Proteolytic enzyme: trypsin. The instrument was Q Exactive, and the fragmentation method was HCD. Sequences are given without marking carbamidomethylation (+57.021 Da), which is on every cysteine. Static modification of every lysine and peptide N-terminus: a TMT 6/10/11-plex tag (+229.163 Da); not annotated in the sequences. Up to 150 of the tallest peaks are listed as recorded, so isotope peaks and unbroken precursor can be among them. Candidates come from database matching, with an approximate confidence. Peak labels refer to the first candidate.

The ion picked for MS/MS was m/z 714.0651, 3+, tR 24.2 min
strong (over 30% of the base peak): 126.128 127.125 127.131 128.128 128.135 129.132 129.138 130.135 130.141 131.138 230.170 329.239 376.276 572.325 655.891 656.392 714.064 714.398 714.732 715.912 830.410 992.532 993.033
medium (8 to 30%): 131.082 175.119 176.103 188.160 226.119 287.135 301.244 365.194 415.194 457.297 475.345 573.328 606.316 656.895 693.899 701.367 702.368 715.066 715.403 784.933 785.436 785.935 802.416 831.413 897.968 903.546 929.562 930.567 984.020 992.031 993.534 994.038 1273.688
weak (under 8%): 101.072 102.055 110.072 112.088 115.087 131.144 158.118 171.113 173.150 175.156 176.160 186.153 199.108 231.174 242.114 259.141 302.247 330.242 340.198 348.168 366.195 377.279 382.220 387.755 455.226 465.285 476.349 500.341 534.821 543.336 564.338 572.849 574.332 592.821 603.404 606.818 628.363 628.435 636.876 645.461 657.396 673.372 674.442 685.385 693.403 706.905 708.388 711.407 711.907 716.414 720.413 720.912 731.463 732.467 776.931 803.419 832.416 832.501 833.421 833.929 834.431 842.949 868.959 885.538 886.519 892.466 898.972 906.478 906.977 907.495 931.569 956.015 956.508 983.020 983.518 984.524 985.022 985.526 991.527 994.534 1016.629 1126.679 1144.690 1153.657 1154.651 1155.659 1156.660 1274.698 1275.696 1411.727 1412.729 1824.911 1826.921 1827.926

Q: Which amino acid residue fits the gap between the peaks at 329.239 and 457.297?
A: They sit 128.058 apart, and that matches glutamine (Q) (residue mass 128.059).

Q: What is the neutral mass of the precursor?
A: From (m/z − 1.00728) × 3 we get 2139.173 Da.

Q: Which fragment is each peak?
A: 376.276 (y1), 475.345 (y2), 603.404 (y3), 674.442 (y4), 731.463 (y5), 929.562 (y7), 465.285 (y7++), 543.336 (y8++), 655.891 (y10++), 720.413 (y11++), 784.933 (y12++), 906.478 (y14++), 329.239 (b1), 457.297 (b2), 572.325 (b3), 701.367 (b4), 830.410 (b5), 606.316 (b8++), 534.821 (y8-NH3++), 711.407 (y11-H2O++), 833.929 (y13-NH3++), 897.968 (y14-NH3++), 301.244 (a1), 673.372 (a4), 802.416 (a5), 708.388 (precursor-NH3+++), 714.064 (precursor+++), 382.220 (int. PQR), 455.226 (int. PTGAQ), 101.072 (immonium Q), 102.055 (immonium E), 112.088 (immonium R-NH3), 230.170 (tag ion), 126.128 (tag reporter), 127.125 (tag reporter), 127.131 (tag reporter), 128.128 (tag reporter), 128.135 (tag reporter), 129.132 (tag reporter), 129.138 (tag reporter), 130.135 (tag reporter), 130.141 (tag reporter), 131.138 (tag reporter), 131.144 (tag reporter), 231.174 (tag ion 13C), 302.247 (a1 13C), 330.242 (b1 13C), 377.279 (y1 13C), 476.349 (y2 13C), 573.328 (b3 13C), 574.332 (b3 13C2), 606.818 (b8++ 13C), 656.392 (y10++ 13C), 656.895 (y10++ 13C2), 657.396 (y10++ 13C3), 702.368 (b4 13C), 711.907 (y11-H2O++ 13C), 714.398 (precursor+++ 13C), 714.732 (precursor+++ 13C2), 715.066 (precursor+++ 13C3), 720.912 (y11++ 13C), 732.467 (y5 13C), 785.436 (y12++ 13C), 785.935 (y12++ 13C2), 803.419 (a5 13C), 831.413 (b5 13C), 832.416 (b5 13C2), 833.421 (b5 13C3), 834.431 (y13-NH3++ 13C), 906.977 (y14++ 13C), 930.567 (y7 13C), 931.569 (y7 13C2)

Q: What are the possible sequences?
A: VQDEEPQRPTGAQVK
Probability: 0.99

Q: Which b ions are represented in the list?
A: b1, b2, b3, b4, b5 and b8.

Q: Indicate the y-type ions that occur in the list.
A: y1, y2, y3, y4, y5, y7, y8, y10, y11, y12 and y14.

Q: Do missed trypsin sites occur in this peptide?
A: No, none.

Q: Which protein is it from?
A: Actin filament-associated protein 1-like 1 (Afap1l1, Q8BZI0), residues 565 to 579.